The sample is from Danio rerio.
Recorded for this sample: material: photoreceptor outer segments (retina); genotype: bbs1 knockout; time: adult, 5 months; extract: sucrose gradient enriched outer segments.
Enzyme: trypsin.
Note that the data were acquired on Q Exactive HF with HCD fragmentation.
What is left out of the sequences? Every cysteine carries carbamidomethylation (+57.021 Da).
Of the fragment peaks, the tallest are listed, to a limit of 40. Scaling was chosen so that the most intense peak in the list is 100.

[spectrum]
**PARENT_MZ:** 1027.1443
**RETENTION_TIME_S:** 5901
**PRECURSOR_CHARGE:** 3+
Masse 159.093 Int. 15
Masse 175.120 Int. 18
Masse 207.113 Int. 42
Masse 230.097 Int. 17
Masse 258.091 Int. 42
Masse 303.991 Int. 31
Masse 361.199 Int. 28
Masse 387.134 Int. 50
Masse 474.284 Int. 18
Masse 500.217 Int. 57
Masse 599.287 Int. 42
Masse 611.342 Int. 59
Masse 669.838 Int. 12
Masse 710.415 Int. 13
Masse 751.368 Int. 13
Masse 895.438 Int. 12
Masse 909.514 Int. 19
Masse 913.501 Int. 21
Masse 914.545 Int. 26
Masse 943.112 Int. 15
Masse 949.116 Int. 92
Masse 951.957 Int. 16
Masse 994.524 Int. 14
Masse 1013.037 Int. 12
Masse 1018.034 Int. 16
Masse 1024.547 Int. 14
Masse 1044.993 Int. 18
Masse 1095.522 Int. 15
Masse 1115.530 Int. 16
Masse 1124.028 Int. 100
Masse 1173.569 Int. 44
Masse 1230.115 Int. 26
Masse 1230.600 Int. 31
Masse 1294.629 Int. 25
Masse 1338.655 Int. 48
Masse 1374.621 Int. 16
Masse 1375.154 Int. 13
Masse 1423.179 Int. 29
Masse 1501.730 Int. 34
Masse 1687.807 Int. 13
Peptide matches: {"AYPCELVGTWNTWYGEQDQAVHLWR": 0.99}
Theoretical neutral mass: 3078.4083 Da
Error: +0.9 ppm
Matched intensity: 82%
Backbone bonds with an ion: 18 of 24
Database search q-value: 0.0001
Protein: Protein NipSnap homolog 2 (nipsnap2, Q9PU58)
Location: 105-129
Organism: Danio rerio
Order not fixed by the main ion series: A1-Y2, P3-C4, N11-T12, G15-Q17, Q19-A20
Assignments: y1 = 175.120 | y2 = 361.199 | y3 = 474.284 | y4 = 611.342 | y5 = 710.415 | y7 = 909.514 | y8 = 1024.547 | y11 = 1338.655 | y11++ = 669.838 | y12 = 1501.730 | y12++ = 751.368 | y13 = 1687.807 | y15++ = 951.957 | y16++ = 1044.993 | y17++ = 1095.522 | y18++ = 1124.028 | y19++ = 1173.569 | y20++ = 1230.115 | y21++ = 1294.629 | y23++ = 1423.179 | y23+++ = 949.116 | y18-NH3++ = 1115.530 | a2 = 207.113 | int PC-CO = 230.097 | int PC = 258.091 | int PCE = 387.134 | int PCEL = 500.217 | int PCELV = 599.287 | Imm-W = 159.093